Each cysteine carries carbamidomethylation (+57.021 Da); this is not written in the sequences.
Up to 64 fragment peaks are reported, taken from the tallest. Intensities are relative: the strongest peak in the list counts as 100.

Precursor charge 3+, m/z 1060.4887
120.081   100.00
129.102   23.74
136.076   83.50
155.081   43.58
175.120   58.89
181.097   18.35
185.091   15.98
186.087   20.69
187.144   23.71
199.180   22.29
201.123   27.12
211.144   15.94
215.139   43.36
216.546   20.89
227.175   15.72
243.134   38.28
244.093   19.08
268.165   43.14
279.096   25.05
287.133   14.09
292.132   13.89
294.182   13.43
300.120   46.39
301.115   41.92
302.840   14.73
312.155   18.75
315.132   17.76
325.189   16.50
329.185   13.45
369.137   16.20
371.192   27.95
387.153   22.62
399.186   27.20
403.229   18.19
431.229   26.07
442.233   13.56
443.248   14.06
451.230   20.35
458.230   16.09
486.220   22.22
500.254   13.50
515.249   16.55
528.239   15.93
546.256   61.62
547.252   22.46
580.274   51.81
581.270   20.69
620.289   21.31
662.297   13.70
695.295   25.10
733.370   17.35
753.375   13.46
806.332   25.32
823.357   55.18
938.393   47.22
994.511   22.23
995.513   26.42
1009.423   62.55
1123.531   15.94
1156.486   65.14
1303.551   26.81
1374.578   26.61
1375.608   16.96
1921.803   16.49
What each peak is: 175.120 y1 +R, 451.230 y3 +FE, 580.274 y4 +E, 695.295 y5 +D, 823.357 y6 +Q, 938.393 y7 +D, 1009.423 y8 +A, 1156.486 y9 +F, 1303.551 y10 +F, 1374.578 y11 +A, 186.087 b2 +GQ, 301.115 b3 +D, 515.249 b5 +IT, 287.133 y2-NH3, 806.332 y6-NH3, 155.081 internal-PG, 185.091 internal-SP, 187.144 internal-IT-CO, 215.139 internal-IT, 244.093 internal-QD, 268.165 internal-PGL, 279.096 internal-YD, 300.120 internal-PSD, 312.155 internal-DVP, 315.132 internal-ADQ, 387.153 internal-SPSD, 399.186 internal-PSDV, 431.229 internal-PGLY, 443.248 internal-DITL, 546.256 internal-PGLYD, 120.081 immonium F, 136.076 immonium Y
Likeliest peptide: GQDITLFSPSDVPGLYDAFFADQDEFER (fairly high, 90%)
PTMs: none; Molecular formula: C144H203N33O49; Share of listed intensity explained: 66%; Bonds covered: 13 of 27; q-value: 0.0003; Protein match: Ribonucleoside-diphosphate reductase (nrdA, B4EZ31); Location: 350-377

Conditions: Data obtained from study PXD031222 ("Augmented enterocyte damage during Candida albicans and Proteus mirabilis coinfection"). Organisms in this study: Candida albicans and Proteus mirabilis HI4320. Sample details: strain: HI4320; medium: KBM cell culture medium; treatment: none (unconditioned medium); time: 5 h. The digesting enzyme was trypsin. What were the spectra measured on? Q Exactive HF.